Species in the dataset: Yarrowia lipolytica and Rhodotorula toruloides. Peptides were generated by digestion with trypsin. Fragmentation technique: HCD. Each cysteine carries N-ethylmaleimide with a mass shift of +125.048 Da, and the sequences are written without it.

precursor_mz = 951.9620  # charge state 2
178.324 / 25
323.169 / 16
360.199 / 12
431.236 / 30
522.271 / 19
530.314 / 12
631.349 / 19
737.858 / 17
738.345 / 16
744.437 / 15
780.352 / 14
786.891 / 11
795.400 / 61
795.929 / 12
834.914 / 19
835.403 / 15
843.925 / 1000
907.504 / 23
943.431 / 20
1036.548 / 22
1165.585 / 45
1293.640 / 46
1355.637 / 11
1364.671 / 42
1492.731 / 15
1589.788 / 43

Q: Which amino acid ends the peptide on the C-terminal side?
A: The residue is arginine (R).

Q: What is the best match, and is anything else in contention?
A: TDPPQAQEEYITVAGQR
How sure: 99%

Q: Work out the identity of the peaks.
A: internal PPQ (323.169), y3 (360.199), y4 (431.236), internal PPQAQ (522.271), y6 (631.349), y13-18^2 (737.858), b7 (738.345), y7 (744.437), y14-17^2 (786.891), y14^2 (795.400), y15-18^2 (834.914), y15-17^2 (835.403), y15^2 (843.925), y8 (907.504), y9 (1036.548), y10 (1165.585), y11 (1293.640), y12 (1364.671), y13 (1492.731), y14 (1589.788)

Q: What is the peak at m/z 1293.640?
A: m/z 1293.640, ion y11, the last 11 residues (QEEYITVAGQR), charge 1+.

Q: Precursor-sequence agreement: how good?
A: Compared with the calculated m/z (951.9632), the error amounts to -1.3 ppm.